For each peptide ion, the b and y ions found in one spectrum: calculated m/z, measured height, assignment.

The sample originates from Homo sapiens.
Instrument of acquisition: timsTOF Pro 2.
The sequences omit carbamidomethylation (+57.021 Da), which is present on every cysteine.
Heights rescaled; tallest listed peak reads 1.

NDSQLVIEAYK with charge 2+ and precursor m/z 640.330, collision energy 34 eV
[230.077,0.99] = b2
[310.176,0.80] = y2
[445.168,0.76] = b4
[510.256,0.95] = y4
[623.340,0.66] = y5
[657.320,0.97] = b6
[722.408,0.74] = y6
[770.404,0.29] = b7
[835.492,1.00] = y7
[1050.583,0.51] = y9

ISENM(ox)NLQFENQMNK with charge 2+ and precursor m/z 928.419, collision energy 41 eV
[261.156,0.39] = y2
[392.196,0.78] = y3
[444.209,1.00] = b4
[520.255,0.29] = y4
[591.244,0.14] = b5
[634.298,0.52] = y5
[705.287,0.25] = b6
[763.340,0.39] = y6
[818.371,0.14] = b7
[910.409,0.44] = y7
[946.430,0.12] = b8
[1038.467,0.25] = y8
[1093.498,0.24] = b9
[1151.551,0.14] = y9
[1222.541,0.26] = b10
[1265.594,0.22] = y10

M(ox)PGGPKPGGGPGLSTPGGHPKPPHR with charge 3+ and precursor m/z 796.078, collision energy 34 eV
[245.095,1.00] = b2
[506.283,0.68] = y4
[731.431,0.82] = y6
[795.382,0.38] = b9
[796.426,0.34] = y16(2+)
[1079.586,0.42] = y10

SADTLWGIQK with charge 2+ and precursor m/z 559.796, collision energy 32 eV
[274.103,0.20] = b3
[275.171,0.07] = y2
[375.151,0.19] = b4
[388.255,0.13] = y3
[445.277,0.37] = y4
[488.235,0.23] = b5
[631.356,1.00] = y5
[674.314,0.13] = b6
[731.336,0.03] = b7
[744.440,0.20] = y6
[844.420,0.03] = b8
[845.488,0.45] = y7
[960.515,0.55] = y8
[1031.552,0.07] = y9

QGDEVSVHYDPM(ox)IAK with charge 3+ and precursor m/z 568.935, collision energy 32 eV
[218.150,0.15] = y2
[288.165,0.09] = y5(2+)
[301.114,0.07] = b3
[331.234,0.18] = y3
[426.696,0.13] = b8(2+)
[430.157,0.09] = b4
[478.269,0.09] = y4
[495.739,0.44] = y8(2+)
[508.228,0.02] = b9(2+)
[529.225,0.04] = b5
[545.273,0.16] = y9(2+)
[565.741,0.12] = b10(2+)
[575.322,1.00] = y5
[588.790,0.87] = y10(2+)
[614.267,0.04] = b11(2+)
[616.257,0.05] = b6
[638.324,0.43] = y11(2+)
[687.785,0.07] = b12(2+)
[690.349,0.29] = y6
[702.845,0.14] = y12(2+)
[715.326,0.05] = b7
[744.327,0.02] = b13(2+)
[760.359,0.28] = y13(2+)
[779.846,0.09] = b14(2+)
[788.869,0.15] = y14(2+)
[852.385,0.03] = b8
[853.412,0.41] = y7
[990.471,0.16] = y8
[1015.448,0.01] = b9
[1089.540,0.05] = y9
[1130.475,0.07] = b10
[1176.572,0.07] = y10

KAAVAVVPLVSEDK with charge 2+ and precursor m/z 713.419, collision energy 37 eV
[370.245,0.81] = b4
[441.282,0.45] = b5
[478.214,0.95] = y4
[540.350,0.72] = b6
[639.419,0.40] = b7
[787.420,1.00] = y7
[886.488,0.32] = y8
[1226.699,0.43] = y12
[1297.736,0.46] = y13

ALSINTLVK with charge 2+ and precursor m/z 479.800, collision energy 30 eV
[246.181,0.08] = y2
[359.265,0.20] = y3
[460.313,0.25] = y4
[574.356,0.37] = y5
[687.440,0.28] = y6
[774.472,1.00] = y7
[887.556,0.17] = y8

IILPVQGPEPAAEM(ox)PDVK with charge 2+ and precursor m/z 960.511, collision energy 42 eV
[227.175,0.63] = b2
[340.259,0.69] = b3
[361.208,0.85] = y3
[458.261,1.00] = y4
[536.381,0.61] = b5
[664.439,0.49] = b6
[721.461,0.83] = b7
[734.339,0.22] = y6
[947.556,0.59] = b9

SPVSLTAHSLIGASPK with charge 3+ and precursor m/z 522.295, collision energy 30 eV
[244.166,0.34] = y2
[284.160,0.52] = b3
[331.198,0.30] = y3
[371.193,0.34] = b4
[440.730,0.40] = b9(2+)
[455.261,0.27] = y9(2+)
[459.256,0.22] = y5
[541.304,0.26] = y11(2+)
[572.340,0.51] = y6
[597.846,0.50] = y12(2+)
[641.362,1.00] = y13(2+)
[656.361,0.27] = b7
[685.424,0.29] = y7
[690.896,0.56] = y14(2+)
[739.422,0.30] = y15(2+)
[772.456,0.44] = y8
[880.452,0.17] = b9
[909.515,0.41] = y9
[980.552,0.33] = y10
[993.536,0.32] = b10
[1081.600,0.21] = y11

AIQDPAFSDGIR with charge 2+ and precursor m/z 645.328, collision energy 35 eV
[313.187,0.15] = b3
[345.224,0.29] = y3
[428.214,0.05] = b4
[460.251,0.12] = y4
[525.267,0.17] = b5
[547.283,0.16] = y5
[596.304,0.27] = b6
[694.352,0.40] = y6
[743.372,0.15] = b7
[765.389,0.49] = y7
[830.404,0.15] = b8
[862.442,1.00] = y8
[977.469,0.32] = y9
[1105.527,0.17] = y10

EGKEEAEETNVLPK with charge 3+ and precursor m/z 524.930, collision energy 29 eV
[244.166,1.00] = y2
[559.236,0.96] = b10(2+)
[570.361,0.52] = y5
[671.409,0.44] = y6
[773.331,0.69] = b7
[800.451,0.58] = y7
[1117.464,0.77] = b10

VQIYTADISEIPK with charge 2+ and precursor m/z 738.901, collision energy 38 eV
[228.134,0.69] = b2
[244.166,0.57] = y2
[341.218,0.61] = b3
[357.250,0.51] = y3
[573.324,0.63] = y5
[676.366,0.54] = b6
[686.408,0.46] = y6
[791.393,1.00] = b7
[801.435,0.47] = y7
[872.472,0.78] = y8
[904.477,0.58] = b8
[973.520,0.52] = y9
[1136.583,0.20] = y10
[1249.667,0.23] = y11

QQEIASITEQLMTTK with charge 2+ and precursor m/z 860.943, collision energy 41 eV
[257.124,0.63] = b2
[349.208,0.96] = y3
[386.167,0.60] = b3
[480.249,0.57] = y4
[499.251,0.61] = b4
[570.288,0.26] = b5
[593.333,0.59] = y5
[657.320,1.00] = b6
[721.391,0.50] = y6
[850.434,0.64] = y7
[871.452,0.06] = b8
[951.482,0.38] = y8
[1064.566,0.53] = y9
[1128.553,0.71] = b10
[1151.598,0.64] = y10
[1222.635,0.39] = y11
[1464.761,0.39] = y13